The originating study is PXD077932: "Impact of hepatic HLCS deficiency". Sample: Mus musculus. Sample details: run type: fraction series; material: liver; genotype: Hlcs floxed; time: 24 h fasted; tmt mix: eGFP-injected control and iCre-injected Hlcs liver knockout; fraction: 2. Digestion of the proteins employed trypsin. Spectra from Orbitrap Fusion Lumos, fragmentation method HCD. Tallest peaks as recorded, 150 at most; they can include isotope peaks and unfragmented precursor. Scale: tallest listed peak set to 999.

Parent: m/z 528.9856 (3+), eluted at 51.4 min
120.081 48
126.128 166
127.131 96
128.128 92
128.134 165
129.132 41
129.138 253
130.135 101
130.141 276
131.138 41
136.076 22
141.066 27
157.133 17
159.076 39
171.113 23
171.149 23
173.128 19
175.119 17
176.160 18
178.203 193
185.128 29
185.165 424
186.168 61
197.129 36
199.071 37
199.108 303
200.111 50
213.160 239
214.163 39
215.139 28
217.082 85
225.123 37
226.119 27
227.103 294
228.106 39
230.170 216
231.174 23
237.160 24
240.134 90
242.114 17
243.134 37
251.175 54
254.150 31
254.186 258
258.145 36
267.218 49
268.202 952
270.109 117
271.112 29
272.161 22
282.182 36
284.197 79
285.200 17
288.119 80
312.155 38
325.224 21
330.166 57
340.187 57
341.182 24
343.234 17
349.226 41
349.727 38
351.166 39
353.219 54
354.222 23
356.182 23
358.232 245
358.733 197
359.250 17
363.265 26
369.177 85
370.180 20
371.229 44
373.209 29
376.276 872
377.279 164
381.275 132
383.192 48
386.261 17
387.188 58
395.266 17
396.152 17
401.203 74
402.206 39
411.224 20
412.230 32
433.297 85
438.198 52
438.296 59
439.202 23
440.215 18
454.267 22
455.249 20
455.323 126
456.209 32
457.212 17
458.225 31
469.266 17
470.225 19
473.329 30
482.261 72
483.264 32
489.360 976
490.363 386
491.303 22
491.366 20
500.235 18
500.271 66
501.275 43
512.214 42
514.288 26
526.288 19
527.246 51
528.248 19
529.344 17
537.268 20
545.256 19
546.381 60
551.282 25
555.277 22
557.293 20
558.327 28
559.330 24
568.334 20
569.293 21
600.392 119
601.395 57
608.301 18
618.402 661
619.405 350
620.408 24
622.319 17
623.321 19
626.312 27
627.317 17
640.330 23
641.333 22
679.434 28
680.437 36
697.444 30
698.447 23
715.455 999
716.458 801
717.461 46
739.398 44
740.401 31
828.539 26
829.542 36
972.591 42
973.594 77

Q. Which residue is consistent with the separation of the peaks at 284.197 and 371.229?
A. The distance between the peaks is 87.032, which fits the residue mass of serine (S), 87.032.

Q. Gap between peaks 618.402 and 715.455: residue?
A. The observed gap, 97.053, agrees with the residue mass of proline (P), 97.053.

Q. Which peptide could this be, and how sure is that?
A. VIASELGSLPELK[+229.1629], probability 99%

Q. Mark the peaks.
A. 376.276 = y(1) | 489.360 = y(2) | 618.402 = y(3) | 715.455 = y(4) | 358.232 = y(4)^2 | 828.539 = y(5) | 972.591 = y(7) | 213.160 = b(2) | 284.197 = b(3) | 371.229 = b(4) | 500.271 = b(5) | 359.250 = y(1)-17 | 600.392 = y(3)-18 | 697.444 = y(4)-18 | 349.226 = y(4)-18^2 | 353.219 = b(4)-18 | 482.261 = b(5)-18 | 739.398 = b(8)-18 | 185.165 = a(2) | 343.234 = a(4) | 141.066 = internal AS-18 | 157.133 = internal IA-28 | 159.076 = internal AS | 171.113 = internal LG | 185.128 = internal IA | 199.071 = internal SE-18 | 199.108 = internal PE-28 | 215.139 = internal EL-28 | 217.082 = internal SE | 225.123 = internal EL-18 | 227.103 = internal PE | 240.134 = internal LGS-18 | 243.134 = internal EL | 254.150 = internal IAS-18 | 258.145 = internal LGS | 270.109 = internal ASE-18 | 272.161 = internal IAS | 288.119 = internal ASE | 312.155 = internal SEL-18 | 330.166 = internal SEL | 340.187 = internal LPE | 387.188 = internal SELG | 401.203 = internal IASE | 230.170 = cleaved tag | 126.128 = reporter ion | 127.131 = reporter ion | 128.128 = reporter ion | 128.134 = reporter ion | 129.132 = reporter ion | 129.138 = reporter ion | 130.135 = reporter ion | 130.141 = reporter ion | 131.138 = reporter ion | 186.168 = a(2) iso1 | 200.111 = internal PE-28 iso1 | 214.163 = b(2) iso1 | 228.106 = internal PE iso1 | 231.174 = cleaved tag iso1 | 271.112 = internal ASE-18 iso1 | 285.200 = b(3) iso1 | 349.727 = y(4)-18^2 iso1 | 354.222 = b(4)-18 iso1 | 358.733 = y(4)^2 iso1 | 377.279 = y(1) iso1 | 402.206 = internal IASE iso1 | 483.264 = b(5)-18 iso1 | 490.363 = y(2) iso1 | 491.366 = y(2) iso2 | 501.275 = b(5) iso1 | 601.395 = y(3)-18 iso1 | 619.405 = y(3) iso1 | 620.408 = y(3) iso2 | 698.447 = y(4)-18 iso1 | 716.458 = y(4) iso1 | 717.461 = y(4) iso2 | 740.401 = b(8)-18 iso1